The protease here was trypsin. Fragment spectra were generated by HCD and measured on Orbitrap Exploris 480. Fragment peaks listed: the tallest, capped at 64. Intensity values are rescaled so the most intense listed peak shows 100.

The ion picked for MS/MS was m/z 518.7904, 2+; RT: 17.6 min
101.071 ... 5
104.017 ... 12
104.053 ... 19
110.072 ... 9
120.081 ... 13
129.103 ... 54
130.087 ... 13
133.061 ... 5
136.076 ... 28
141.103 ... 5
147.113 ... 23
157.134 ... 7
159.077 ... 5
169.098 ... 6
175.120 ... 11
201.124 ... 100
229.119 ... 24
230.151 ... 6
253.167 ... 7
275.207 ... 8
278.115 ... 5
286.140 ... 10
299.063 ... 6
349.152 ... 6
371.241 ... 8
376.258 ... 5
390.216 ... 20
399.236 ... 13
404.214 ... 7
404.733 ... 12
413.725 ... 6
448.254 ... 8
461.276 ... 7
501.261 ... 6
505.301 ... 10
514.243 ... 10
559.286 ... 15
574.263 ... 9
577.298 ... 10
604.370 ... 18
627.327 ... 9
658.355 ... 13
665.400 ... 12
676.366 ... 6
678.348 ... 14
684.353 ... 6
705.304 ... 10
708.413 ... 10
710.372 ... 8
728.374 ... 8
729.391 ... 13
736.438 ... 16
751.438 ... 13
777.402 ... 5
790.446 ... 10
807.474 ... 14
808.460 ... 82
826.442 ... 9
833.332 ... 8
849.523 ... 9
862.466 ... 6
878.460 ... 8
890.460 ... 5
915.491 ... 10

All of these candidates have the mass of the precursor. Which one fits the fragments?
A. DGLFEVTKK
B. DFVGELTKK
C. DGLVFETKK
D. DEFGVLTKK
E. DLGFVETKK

E, which is DLGFVETKK. b and y ions with a match: 8 for A, 5 for B, 8 for C, 5 for D and 12 for E.

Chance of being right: 0.99
Matched peaks: a2 (201.124); y7 (808.460); y1-H2O (129.103); b2 (229.119); y1 (147.113); y5 (604.370); immonium F (120.081); y6 (751.438); y1-NH3 (130.087); y7++ (404.733); b3 (286.140); y7-H2O (790.446); y4 (505.301); y2 (275.207); y8++ (461.276); a8 (862.466); int(TK) (230.151); b8 (890.460); y3 (376.258)